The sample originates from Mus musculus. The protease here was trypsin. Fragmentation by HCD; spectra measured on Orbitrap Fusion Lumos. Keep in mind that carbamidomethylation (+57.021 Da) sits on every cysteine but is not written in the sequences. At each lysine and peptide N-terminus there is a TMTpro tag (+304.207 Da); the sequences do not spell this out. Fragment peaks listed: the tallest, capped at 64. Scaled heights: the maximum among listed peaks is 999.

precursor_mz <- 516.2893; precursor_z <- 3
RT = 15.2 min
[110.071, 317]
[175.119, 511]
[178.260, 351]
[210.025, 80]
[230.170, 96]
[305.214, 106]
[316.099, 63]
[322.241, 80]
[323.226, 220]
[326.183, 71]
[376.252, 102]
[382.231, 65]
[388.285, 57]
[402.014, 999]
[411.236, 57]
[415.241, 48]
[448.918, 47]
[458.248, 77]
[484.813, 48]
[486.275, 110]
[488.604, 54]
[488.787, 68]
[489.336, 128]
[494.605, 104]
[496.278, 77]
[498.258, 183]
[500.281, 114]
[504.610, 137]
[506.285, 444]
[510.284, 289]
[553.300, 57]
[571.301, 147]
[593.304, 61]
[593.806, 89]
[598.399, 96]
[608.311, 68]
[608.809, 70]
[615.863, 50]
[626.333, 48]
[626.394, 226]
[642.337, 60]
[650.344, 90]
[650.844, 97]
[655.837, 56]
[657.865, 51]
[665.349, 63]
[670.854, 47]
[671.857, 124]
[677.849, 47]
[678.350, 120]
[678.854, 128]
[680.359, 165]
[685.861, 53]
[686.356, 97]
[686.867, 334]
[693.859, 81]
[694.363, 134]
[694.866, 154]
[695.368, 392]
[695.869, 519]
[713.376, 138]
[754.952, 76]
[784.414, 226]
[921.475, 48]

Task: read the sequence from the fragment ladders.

Precursor neutral mass is 1545.846 Da (m/z 516.2893, charge state 3+).

y series, reading in from the C-terminus, initial value water plus a proton (19.018):
y1 175.119: +156.101 = R
y? 571.301: +396.182 = a gap, left open
y? 642.337: +71.036 = A
y? 713.376: +71.039 = A
y? 784.414: +71.038 = A
y? 921.475: +137.061 = H
From the last y ion to the whole peptide (MH+): 625.38 = a gap, left open

Take a proton (1.007) as the start and read the b series from the N-terminus:
b1 376.252: +375.245 = A with the terminal +304.21
b2 489.336: +113.084 = L/I
b3 626.394: +137.058 = H

These steps get as far as ALHHAAA<gap 396.182>R, leaving the gaps open. L stands for leucine or isoleucine, which have the same mass.

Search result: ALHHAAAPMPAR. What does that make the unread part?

396.182: PMPA, 396.183 by calculation
Total: 1545.852 Da calculated, 1545.846 Da from the precursor.

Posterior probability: 0.90
Peak identities:
110.07 imm H
175.12 y1
305.21 tag ion
326.18 y3-NH3
376.25 b1
382.23 b4^2
488.79 b7^2
489.34 b2
510.28 precursor-H2O^3
571.30 y5
598.40 a3
626.39 b3
642.34 y6
713.38 y7
784.41 y8
921.48 y9